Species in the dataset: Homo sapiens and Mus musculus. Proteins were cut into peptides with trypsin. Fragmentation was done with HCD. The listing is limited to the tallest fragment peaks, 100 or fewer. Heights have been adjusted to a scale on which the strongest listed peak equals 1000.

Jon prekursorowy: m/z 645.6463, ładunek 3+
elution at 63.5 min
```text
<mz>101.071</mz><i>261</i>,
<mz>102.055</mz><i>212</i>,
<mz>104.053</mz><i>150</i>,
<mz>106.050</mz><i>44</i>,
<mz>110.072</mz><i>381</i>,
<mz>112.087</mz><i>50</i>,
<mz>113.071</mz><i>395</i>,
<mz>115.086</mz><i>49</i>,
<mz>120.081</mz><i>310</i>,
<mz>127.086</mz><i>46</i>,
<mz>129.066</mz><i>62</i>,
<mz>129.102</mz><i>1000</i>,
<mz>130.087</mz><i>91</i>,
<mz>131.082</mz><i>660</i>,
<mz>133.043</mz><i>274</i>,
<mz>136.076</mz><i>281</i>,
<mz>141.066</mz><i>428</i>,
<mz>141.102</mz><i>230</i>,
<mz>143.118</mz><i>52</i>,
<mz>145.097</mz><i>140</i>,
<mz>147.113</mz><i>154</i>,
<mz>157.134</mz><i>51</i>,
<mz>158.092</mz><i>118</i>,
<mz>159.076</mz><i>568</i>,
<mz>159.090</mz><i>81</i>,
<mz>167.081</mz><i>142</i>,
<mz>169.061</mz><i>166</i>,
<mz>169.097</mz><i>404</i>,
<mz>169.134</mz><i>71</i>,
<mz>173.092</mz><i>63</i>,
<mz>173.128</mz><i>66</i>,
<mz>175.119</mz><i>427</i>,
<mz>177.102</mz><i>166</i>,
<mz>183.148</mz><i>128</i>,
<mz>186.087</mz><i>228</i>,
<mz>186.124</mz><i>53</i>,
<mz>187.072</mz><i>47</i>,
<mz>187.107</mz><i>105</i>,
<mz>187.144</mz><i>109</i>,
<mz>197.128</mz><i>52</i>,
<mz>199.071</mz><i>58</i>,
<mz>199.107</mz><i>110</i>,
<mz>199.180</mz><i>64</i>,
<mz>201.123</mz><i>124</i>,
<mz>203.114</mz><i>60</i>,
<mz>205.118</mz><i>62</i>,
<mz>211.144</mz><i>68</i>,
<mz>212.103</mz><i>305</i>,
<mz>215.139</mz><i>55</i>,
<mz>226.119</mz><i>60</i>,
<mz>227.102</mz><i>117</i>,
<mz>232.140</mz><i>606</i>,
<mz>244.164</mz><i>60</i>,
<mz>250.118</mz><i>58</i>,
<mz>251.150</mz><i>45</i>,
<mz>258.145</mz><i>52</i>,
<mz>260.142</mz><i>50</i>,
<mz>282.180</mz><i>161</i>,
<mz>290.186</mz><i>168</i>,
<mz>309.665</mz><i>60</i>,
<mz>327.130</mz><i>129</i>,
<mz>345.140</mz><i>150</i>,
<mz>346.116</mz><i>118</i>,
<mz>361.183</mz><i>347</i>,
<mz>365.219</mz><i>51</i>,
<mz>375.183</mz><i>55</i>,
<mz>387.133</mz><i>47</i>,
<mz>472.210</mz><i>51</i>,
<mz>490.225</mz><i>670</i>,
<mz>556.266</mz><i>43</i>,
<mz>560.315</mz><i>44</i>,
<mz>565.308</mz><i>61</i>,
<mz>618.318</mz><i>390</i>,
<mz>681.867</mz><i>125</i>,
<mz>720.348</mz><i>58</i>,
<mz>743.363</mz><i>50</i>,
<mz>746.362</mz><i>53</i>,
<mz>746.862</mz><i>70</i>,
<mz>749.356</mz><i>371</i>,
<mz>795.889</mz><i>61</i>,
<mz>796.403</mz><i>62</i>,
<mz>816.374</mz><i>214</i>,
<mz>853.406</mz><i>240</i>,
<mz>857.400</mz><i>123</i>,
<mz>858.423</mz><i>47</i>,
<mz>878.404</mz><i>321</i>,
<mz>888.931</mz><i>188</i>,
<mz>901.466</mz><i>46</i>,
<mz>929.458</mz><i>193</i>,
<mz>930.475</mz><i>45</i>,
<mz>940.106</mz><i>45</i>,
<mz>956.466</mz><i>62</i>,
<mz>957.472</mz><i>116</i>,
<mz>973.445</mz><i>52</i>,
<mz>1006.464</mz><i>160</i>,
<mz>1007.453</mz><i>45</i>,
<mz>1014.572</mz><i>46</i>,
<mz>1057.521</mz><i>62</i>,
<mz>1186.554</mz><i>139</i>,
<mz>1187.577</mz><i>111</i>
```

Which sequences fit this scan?
GTADVTRDLQEMKEEGR, firm, 99%

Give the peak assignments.
* 101.071 = Imm-Q
* 102.055 = Imm-E
* 104.053 = Imm-M
* 112.087 = Imm-R-NH3
* 131.082 = a2
* 141.066 = b2-H2O
* 145.097 = internal-TA-CO
* 158.092 = y1-NH3
* 159.076 = b2
* 173.092 = internal-TA
* 173.128 = internal-VT-CO
* 175.119 = y1
* 187.072 = internal-AD
* 201.123 = internal-VT
* 212.103 = b3-H2O
* 232.140 = y2
* 258.145 = internal-KE
* 260.142 = internal-MK
* 309.665 = y5++
* 327.130 = b4-H2O
* 345.140 = b4
* 361.183 = y3
* 375.183 = y6++
* 472.210 = y4-H2O
* 490.225 = y4
* 618.318 = y5
* 746.362 = y12++
* 746.862 = y12++ iso1
* 749.356 = y6
* 795.889 = y13++
* 816.374 = b8
* 853.406 = y14++
* 878.404 = y7
* 888.931 = y15++
* 901.466 = a9
* 929.458 = b9
* 1006.464 = y8
* 1057.521 = b10
* 1186.554 = b11

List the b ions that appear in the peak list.
b2, b4, b8, b9, b10 and b11.

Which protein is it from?
Solute carrier family 2, facilitated glucose transporter member 1 (Slc2a1, P17809, Mus musculus), residues 233 to 249.